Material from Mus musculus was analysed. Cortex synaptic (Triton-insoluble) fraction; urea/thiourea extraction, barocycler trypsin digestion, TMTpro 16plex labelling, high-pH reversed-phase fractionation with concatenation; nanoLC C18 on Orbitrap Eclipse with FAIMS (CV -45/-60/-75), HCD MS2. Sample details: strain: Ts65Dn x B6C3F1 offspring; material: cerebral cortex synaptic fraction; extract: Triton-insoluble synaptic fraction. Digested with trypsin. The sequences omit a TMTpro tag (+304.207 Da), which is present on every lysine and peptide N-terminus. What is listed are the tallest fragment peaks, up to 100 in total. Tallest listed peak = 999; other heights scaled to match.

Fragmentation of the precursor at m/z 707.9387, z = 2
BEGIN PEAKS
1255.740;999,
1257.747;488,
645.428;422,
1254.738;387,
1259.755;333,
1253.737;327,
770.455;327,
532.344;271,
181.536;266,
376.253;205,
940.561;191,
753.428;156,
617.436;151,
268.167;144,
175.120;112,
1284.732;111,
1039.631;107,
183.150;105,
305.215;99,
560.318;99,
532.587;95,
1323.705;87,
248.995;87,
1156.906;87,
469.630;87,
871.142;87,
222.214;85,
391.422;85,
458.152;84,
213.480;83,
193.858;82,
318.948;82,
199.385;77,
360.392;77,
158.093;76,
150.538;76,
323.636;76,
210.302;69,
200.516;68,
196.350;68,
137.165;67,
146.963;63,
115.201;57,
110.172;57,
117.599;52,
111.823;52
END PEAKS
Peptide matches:
1) AVGLPLGLSAGR | 99%
Modified residues: only the fixed ones
Calculated mass: 1413.8628 Da
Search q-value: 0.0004
Species: Mus musculus
Precursor neutral mass: 1413.863 Da
Interpreted peaks: {"y1-17": 158.093, "y1": 175.120, "internal-GLP": 268.167, "whole tag": 305.215, "b1": 376.253, "b3": 532.344, "y6": 560.318, "a4": 617.436, "b4": 645.428, "y8-17": 753.428, "y8": 770.455, "y10": 940.561, "y11": 1039.631}